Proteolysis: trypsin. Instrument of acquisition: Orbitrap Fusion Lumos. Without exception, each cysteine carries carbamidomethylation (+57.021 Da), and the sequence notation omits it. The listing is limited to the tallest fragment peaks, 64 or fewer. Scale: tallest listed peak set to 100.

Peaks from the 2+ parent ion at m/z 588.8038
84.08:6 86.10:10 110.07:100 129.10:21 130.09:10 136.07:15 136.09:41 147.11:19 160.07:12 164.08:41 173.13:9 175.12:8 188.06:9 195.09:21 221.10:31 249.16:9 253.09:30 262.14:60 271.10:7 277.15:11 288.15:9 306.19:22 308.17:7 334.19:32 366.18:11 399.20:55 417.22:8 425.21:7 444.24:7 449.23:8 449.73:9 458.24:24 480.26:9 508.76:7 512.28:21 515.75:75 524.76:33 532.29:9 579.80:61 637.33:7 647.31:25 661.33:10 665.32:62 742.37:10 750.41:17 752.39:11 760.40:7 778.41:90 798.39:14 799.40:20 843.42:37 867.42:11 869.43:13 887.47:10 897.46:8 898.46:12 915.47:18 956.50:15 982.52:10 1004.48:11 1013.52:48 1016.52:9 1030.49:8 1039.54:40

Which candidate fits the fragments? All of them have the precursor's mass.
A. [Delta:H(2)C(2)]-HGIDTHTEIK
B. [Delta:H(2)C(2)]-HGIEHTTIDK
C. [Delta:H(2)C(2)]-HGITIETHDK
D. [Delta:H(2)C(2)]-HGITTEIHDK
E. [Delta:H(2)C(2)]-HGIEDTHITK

[Delta:H(2)C(2)]-HGITTEIHDK, listed as D. The matched b and y ions number 9 for A, 12 for B, 15 for C, 17 for D and 9 for E.

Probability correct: 90%
Assigned peaks: immonium K-NH3 = 84.08, immonium L/I = 86.10, immonium H = 110.07, y1-H2O = 129.10, y1-NH3 = 130.09, a1 = 136.09, y1 = 147.11, b1 = 164.08, b2 = 221.10, internal HD = 253.09, y2 = 262.14, a3 = 306.19, b3 = 334.19, internal IHD = 366.18, y3 = 399.20, b4-H2O = 417.22, b8-H2O 2+ = 449.23, b8 2+ = 458.24, y4 = 512.28, b9 2+ = 515.75, precursor-H2O 2+ = 579.80, a6 = 637.33, b6-H2O = 647.31, b6 = 665.32, y6 = 742.37, a7 = 750.41, b7-H2O = 760.40, b7 = 778.41, y7 = 843.42, a8 = 887.47, b8-H2O = 897.46, b8 = 915.47, y8 = 956.50, y9 = 1013.52, b9 = 1030.49